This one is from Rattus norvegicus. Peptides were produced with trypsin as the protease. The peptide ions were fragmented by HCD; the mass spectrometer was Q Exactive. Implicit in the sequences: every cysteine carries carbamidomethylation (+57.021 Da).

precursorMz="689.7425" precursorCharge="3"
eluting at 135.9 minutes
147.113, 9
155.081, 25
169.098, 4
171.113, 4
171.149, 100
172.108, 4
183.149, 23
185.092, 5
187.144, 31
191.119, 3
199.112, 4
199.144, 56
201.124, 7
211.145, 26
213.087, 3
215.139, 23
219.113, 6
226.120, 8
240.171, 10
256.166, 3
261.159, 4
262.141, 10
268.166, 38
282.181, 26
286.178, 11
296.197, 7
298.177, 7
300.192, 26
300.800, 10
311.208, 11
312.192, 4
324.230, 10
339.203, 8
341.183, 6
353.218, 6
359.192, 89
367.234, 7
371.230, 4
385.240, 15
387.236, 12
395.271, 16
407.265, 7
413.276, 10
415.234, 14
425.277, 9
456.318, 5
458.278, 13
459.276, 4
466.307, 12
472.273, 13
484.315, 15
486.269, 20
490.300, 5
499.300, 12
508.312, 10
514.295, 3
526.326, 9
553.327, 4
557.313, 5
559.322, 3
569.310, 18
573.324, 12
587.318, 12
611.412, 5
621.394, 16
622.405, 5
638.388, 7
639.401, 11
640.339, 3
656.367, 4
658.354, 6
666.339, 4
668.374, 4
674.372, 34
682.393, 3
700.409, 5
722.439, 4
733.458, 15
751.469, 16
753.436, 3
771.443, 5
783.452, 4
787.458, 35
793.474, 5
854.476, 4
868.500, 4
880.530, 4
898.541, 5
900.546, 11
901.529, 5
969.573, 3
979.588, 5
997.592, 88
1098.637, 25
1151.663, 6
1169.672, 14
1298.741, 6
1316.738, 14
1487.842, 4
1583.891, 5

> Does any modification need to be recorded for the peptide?
Modifications to report: none.

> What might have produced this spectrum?
VVTIAPGLFATPLLTTLPDK
P(correct): 99%

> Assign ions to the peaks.
147.113 = y1 | 155.081 = internal PG | 169.098 = internal AP | 171.113 = internal GL | 171.149 = a2 | 183.149 = internal PL-CO | 185.092 = internal PD-CO | 187.144 = internal TI-CO | 191.119 = internal FA-CO | 199.144 = b2 | 201.124 = internal VT | 211.145 = internal PL | 213.087 = internal PD | 215.139 = internal TI | 219.113 = internal FA | 226.120 = internal APG | 261.159 = internal LF | 262.141 = y2 | 268.166 = internal PGL | 282.181 = b3-H2O | 286.178 = internal TIA | 300.192 = b3 | 312.192 = internal TPL | 324.230 = internal PLL | 339.203 = internal IAPG | 341.183 = y3-H2O | 359.192 = y3 | 395.271 = b4-H2O | 413.276 = b4 | 415.234 = internal PGLF | 425.277 = internal TPLL | 456.318 = a5 | 466.307 = b5-H2O | 472.273 = y4 | 484.315 = b5 | 486.269 = internal PGLFA | 490.300 = y9-H2O 2+ | 499.300 = y9 2+ | 526.326 = internal PLLTT | 573.324 = y5 | 587.318 = internal PGLFAT | 638.388 = b7 | 656.367 = y6-H2O | 674.372 = y6 | 733.458 = b8-H2O | 751.469 = b8 | 783.452 = y15-H2O 2+ | 787.458 = y7 | 880.530 = b9-H2O | 898.541 = b9 | 900.546 = y8 | 969.573 = b10 | 979.588 = y9-H2O | 997.592 = y9 | 1098.637 = y10 | 1151.663 = y11-H2O | 1169.672 = y11 | 1298.741 = y12-H2O | 1316.738 = y12 | 1583.891 = y15